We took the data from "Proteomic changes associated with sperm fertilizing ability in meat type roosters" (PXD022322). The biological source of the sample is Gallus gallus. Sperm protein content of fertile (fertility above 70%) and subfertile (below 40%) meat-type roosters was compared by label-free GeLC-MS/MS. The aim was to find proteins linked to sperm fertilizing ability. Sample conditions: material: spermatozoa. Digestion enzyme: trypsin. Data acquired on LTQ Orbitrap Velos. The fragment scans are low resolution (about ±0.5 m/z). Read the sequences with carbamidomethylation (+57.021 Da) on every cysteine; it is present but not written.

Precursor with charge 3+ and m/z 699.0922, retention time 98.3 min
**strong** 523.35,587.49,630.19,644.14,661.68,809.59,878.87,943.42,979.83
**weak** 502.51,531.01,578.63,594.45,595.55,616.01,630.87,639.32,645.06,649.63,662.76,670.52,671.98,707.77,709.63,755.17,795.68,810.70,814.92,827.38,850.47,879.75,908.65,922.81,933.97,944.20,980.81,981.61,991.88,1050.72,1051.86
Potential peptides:
* LPEGAVDILHAGLIPLLVVR [99%]
Chemical formula: C98H167N25O25
Theoretical neutral mass: 2094.2565 Da
Precursor error: -0.8 ppm
Explained intensity: 74%
Backbone bonds with an ion: 12 of 19
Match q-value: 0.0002
Organism: Gallus gallus
Order not shown by the fragments: V6-D7, I14-R20
Matched peaks: 523.35 (b10++); 587.49 (b12++); 594.45 (y11++); 644.14 (b13++); 661.68 (y19+++); 707.77 (y13++); 795.68 (b8); 809.59 (y7); 810.70 (y7 isotope); 814.92 (y15++); 850.47 (y16++); 878.87 (y17++); 908.65 (b9); 922.81 (y8); 943.42 (y18++); 979.83 (y9); 980.81 (y9 isotope); 991.88 (y19++); 1050.72 (y10); 1051.86 (y10 isotope)